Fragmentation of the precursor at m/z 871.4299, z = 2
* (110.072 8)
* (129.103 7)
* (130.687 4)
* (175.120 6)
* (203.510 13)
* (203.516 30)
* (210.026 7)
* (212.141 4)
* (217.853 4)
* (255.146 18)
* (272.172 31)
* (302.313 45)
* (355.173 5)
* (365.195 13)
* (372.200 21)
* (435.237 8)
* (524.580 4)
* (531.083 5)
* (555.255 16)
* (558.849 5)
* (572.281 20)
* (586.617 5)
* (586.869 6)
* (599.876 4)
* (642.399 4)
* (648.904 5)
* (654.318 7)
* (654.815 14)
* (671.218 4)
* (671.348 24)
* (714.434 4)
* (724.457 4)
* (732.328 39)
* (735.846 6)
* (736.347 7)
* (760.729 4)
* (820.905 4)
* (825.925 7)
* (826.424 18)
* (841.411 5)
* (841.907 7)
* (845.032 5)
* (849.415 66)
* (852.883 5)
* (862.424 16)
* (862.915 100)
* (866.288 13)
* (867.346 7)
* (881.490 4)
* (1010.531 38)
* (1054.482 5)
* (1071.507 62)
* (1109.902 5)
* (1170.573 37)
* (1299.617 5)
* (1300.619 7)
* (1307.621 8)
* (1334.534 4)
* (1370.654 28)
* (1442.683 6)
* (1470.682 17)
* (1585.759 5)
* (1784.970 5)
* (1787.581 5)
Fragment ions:
y1 +R: 175.120
y2 +P: 272.172
y3 +Y: 435.237
y5 +C[Carbamidomethyl]H: 732.328
y8 +PIE: 1071.507
y10 +EV: 1299.617
y11 +A: 1370.654
y13²⁺ +NR: 820.905
b3 +TNR: 372.200
b5 +AE: 572.281
b6 +V: 671.348
b8 +PI: 881.490
b9 +E: 1010.531
b11 +C[Carbamidomethyl]H: 1307.621
b11²⁺: 654.318
b12 +Y: 1470.682
b12²⁺: 735.846
y2-NH3: 255.146
y8-NH3: 1054.482
b3-NH3: 355.173
b5-NH3: 555.255
a12: 1442.683
p-H2O²⁺: 862.424
p-NH3²⁺: 862.915
immonium H: 110.072
b12²⁺ M+1: 736.347
y10 M+1: 1300.619
Best match: TNRAEVPIEC[Carbamidomethyl]HYPR
Certainty: 99%
Close rivals: n/a
Modified residues: carbamidomethylation on C10
Calculated monoisotopic mass: 1740.8366 Da
Precursor error: +5.0 ppm
Explained intensity: 57%
Cleavages seen: 10 of 13
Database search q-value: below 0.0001
From protein: Zona pellucida sperm-binding protein 3 (ZP3, P48830)
Location: 130-143
Protein's organism: Bos taurus
Measured neutral mass: 1740.845 Da
Residues whose order the peaks leave open: N2-R3, P7-I8, C10-H11

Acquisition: Origin (species): Bos taurus. Conditions of this sample: material: in vitro matured oocytes (pool of 200). Enzyme used for proteolysis: trypsin. Spectra were acquired on Q Exactive.